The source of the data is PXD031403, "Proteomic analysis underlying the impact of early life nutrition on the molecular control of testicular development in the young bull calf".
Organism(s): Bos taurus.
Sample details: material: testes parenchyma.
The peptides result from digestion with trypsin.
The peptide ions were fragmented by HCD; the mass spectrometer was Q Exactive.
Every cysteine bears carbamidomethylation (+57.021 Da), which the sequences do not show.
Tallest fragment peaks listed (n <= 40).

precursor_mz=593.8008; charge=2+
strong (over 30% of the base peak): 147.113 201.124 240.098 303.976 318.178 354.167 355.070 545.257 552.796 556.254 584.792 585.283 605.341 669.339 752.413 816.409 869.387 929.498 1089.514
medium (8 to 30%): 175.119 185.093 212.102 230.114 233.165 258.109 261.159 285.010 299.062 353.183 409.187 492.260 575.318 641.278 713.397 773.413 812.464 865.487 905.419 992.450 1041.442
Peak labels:
- y1, 175.119
- y3, 409.187
- y4, 556.254
- y5, 669.339
- y6, 816.409
- y7, 929.498
- b2, 258.109
- y4-CH4SO, 492.260
- y5-CH4SO, 605.341
- y6-CH4SO, 752.413
- b2-H2O, 240.098
- b3-H2O, 353.183
- b3-NH3, 354.167
- a2, 230.114
- precursor-H2O++, 584.792
- precursor-NH3++, 585.283
Proposed peptides:
- QELFLFM(ox)SR: secure
Mods: oxidation on M7; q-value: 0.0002; From protein: Steroid 17-alpha-hydroxylase/17,20 lyase (CYP17A1, P05185)